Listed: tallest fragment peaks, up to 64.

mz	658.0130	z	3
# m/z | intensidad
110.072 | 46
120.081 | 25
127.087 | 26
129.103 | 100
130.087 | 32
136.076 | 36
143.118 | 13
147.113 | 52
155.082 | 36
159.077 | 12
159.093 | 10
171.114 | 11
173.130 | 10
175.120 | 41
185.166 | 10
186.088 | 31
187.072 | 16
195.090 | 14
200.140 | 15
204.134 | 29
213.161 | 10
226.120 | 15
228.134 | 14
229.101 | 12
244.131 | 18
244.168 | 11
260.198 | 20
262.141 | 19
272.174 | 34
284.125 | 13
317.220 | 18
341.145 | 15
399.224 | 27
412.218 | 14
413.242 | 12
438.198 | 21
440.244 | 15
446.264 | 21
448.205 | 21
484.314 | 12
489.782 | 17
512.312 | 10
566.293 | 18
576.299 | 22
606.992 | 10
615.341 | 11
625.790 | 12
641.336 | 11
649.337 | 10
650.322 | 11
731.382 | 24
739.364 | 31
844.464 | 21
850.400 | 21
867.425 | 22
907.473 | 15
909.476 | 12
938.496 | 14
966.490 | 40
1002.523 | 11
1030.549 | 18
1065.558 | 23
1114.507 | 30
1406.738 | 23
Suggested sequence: PGPADKPMIVVQYKGEDK
Confidence in the match: 99%
Modified residues: none
Formula: C88H142N22O27S
Calculated mass: 1971.0135 Da
Mass error: +1.8 ppm
Termini: one end was not made by the enzyme
Order not fixed by the main ion series: P1-G2, P3-D5, P7-I9, G15-E16
Annotation: a2+ at 127.087, y1-H2O+ at 129.103, y1-NH3+ at 130.087, Imm-Y at 136.076, y1+ at 147.113, b2+ at 155.082, internal GPA at 226.120, y2-H2O+ at 244.131, y2+ at 262.141, internal PAD at 284.125, internal GPAD at 341.145, internal PADK at 412.218, b5+ at 438.198, y4+ at 448.205, b6+ at 566.293, y5+ at 576.299, y6+ at 739.364, y7-NH3+ at 850.400, y7+ at 867.425, b9+ at 907.473, y16++ at 909.476, y8+ at 966.490, y9+ at 1065.558, y12+ at 1406.738

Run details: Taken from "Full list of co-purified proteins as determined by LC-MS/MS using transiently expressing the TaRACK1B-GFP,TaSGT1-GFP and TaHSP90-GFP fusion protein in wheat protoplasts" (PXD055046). The sample was taken from Triticum aestivum. Recorded for this sample: material: protoplasts; genotype: transient expression of TaSGT1-GFP; treatment: bait TaSGT1-GFP; time: 16 h after transfection; extract: immunoprecipitation eluate. The protein sample was treated with trypsin for digestion. The spectra were recorded with HCD fragmentation.